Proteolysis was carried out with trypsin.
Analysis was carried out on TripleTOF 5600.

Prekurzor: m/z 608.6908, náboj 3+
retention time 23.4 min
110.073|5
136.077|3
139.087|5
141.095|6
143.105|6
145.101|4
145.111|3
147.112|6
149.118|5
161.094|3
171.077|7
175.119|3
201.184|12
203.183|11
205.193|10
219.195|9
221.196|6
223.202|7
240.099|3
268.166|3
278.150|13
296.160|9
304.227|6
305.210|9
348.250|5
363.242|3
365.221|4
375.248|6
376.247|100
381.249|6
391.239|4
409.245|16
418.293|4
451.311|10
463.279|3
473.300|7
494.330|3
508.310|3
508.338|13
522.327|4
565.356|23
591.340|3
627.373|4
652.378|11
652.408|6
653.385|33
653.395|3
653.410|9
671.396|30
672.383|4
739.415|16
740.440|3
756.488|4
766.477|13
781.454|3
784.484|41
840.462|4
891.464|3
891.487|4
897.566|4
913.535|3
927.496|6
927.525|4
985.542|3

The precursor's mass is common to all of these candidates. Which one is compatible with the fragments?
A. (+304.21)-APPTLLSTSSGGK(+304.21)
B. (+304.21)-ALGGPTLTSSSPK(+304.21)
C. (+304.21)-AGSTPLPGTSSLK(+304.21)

Answer: A
Tally of matched b and y ions: 11 for A, 2 for B and 2 for C.

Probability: 99%
Annotation: 376.25: b1, 784.48: b5, 671.40: b4, 565.36: y3, 739.42: y5, 508.34: y2, 766.48: b5-18, 652.38: y4, 451.31: y1, 305.21: whole tag, 296.16: internal-PPT, 473.30: b2, 927.50: y7, 348.25: a1, 897.57: b6, 522.33: internal-PPTLL, 840.46: y6, 756.49: a5, 653.40: b4-18